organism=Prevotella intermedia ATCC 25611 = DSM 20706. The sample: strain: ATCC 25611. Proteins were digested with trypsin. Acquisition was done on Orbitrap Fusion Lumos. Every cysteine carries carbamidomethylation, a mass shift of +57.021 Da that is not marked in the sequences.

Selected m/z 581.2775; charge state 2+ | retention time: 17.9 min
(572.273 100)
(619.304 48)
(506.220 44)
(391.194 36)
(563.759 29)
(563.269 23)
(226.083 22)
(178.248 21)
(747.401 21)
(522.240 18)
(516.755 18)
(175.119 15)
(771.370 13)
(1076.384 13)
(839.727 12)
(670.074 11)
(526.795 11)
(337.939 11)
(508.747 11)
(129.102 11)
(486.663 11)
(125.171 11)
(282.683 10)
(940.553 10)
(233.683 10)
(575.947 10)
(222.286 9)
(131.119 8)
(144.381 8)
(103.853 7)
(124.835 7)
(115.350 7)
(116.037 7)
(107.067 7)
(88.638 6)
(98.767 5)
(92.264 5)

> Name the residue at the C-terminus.
It is arginine (R).

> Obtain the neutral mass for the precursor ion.
It is 1160.540 Da, since (m/z − 1.00728) × 2 gives that value.

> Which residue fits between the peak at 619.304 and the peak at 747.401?
Spacing 128.097 -> lysine (K), residue mass 128.095.

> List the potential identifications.
ENGNKLDSER, 99%

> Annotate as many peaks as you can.
175.119 y1, 391.194 y3, 506.220 y4, 619.304 y5, 747.401 y6, 516.755 y9++, 771.370 b7, 226.083 b2-H2O, 572.273 precursor-H2O++

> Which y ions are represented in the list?
y1, y3, y4, y5, y6 and y9.

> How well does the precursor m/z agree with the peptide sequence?
With a calculated m/z of 581.2784, the error comes to -1.5 ppm.

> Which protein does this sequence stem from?
Uncharacterized protein (CTM53_04770, A0AAJ3VE22), residues 43 to 52; the same sequence is also encoded elsewhere (other genes: 4).

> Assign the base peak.
What appears at m/z 572.273 is precursor-H2O++, namely the whole peptide after loss of water.